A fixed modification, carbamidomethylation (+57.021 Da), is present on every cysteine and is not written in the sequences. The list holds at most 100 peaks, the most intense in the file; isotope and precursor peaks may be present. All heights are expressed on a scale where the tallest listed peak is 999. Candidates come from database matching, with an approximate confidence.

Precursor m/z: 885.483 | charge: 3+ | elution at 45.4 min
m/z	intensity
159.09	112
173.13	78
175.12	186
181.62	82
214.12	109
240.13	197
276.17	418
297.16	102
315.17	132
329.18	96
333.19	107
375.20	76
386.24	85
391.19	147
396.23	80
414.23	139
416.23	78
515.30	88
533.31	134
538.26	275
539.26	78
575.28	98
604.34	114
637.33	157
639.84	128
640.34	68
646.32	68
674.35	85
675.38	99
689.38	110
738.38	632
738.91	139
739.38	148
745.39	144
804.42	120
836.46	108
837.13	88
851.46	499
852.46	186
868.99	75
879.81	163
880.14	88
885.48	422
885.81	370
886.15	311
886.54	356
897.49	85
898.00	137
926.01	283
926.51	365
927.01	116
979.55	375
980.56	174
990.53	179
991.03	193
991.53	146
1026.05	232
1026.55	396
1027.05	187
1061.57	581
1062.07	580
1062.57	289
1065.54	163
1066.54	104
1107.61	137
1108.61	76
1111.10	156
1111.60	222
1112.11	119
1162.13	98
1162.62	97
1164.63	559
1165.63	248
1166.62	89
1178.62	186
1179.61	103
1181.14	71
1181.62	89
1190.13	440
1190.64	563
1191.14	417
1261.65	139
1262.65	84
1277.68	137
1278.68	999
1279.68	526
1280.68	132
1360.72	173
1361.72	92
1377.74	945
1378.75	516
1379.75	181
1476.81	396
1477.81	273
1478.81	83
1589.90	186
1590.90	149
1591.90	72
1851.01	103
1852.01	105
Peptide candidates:
1. FKGTVAAEGGFLVVNGQKITVFSER	0.99
Modifications: none
Formula: C121H192N32O35
Monoisotopic mass: 2653.4228 Da
Cleavages seen: 23 of 24
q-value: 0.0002
Neutral mass: 2653.427 Da
Residues whose order the peaks leave open: S23-E24
Peaks accounted for:
- y1, 175.12
- VN internal, 214.12
- b2, 276.17
- GTVA internal, 329.18
- b3, 333.19
- GGFL internal, 375.20
- KGTV internal, 386.24
- y3, 391.19
- b4-H2O, 416.23
- b5-H2O, 515.30
- b5, 533.31
- y4, 538.26
- y4 iso1, 539.26
- b6, 604.34
- y5, 637.33
- y11++, 639.84
- y11++ iso1, 640.34
- b7, 675.38
- y12++, 689.38
- y6, 738.38
- y13++, 738.91
- y6 iso1, 739.38
- b8, 804.42
- y24+++, 836.46
- y7, 851.46
- y7 iso1, 852.46
- y15++, 868.99
- precursor-NH3+++, 879.81
- precursor-NH3+++ iso1, 880.14
- precursor+++, 885.48
- precursor+++ iso1, 885.81
- precursor+++ iso2, 886.15
- y16++, 897.49
- y16++ iso1, 898.00
- y17++, 926.01
- y17++ iso1, 926.51
- y17++ iso2, 927.01
- y8, 979.55
- y8 iso1, 980.56
- y18++, 990.53
- y18++ iso1, 991.03
- y18++ iso2, 991.53
- y19++, 1026.05
- y19++ iso1, 1026.55
- y19++ iso2, 1027.05
- y20++, 1061.57
- y20++ iso1, 1062.07
- y20++ iso2, 1062.57
- b11, 1065.54
- b11 iso1, 1066.54
- y9, 1107.61
- y9 iso1, 1108.61
- y21++, 1111.10
- y21++ iso1, 1111.60
- y21++ iso2, 1112.11
- y10, 1164.63
- y10 iso1, 1165.63
- b12, 1178.62
- b12 iso1, 1179.61
- y23-H2O++, 1181.14
- y23-NH3++, 1181.62
- y23++, 1190.13
- y23++ iso1, 1190.64
- y23++ iso2, 1191.14
- y11-NH3, 1261.65
- y11-NH3 iso1, 1262.65
- b13, 1277.68
- y11, 1278.68
- y11 iso1, 1279.68
- y11 iso2, 1280.68
- y12-NH3, 1360.72
- y12-NH3 iso1, 1361.72
- y12, 1377.74
- y12 iso1, 1378.75
- y12 iso2, 1379.75
- y13, 1476.81
- y13 iso1, 1477.81
- y13 iso2, 1478.81
- y14, 1589.90
- y14 iso1, 1590.90
- y14 iso2, 1591.90
- y17, 1851.01
- y17 iso1, 1852.01

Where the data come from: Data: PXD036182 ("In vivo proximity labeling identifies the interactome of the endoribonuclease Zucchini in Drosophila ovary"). The specimen is from Drosophila melanogaster. The sample: material: ovary; extract: streptavidin-enriched biotinylated peptides. Digestion was done with trypsin. Precursors were fragmented using HCD; instrument: Orbitrap Eclipse.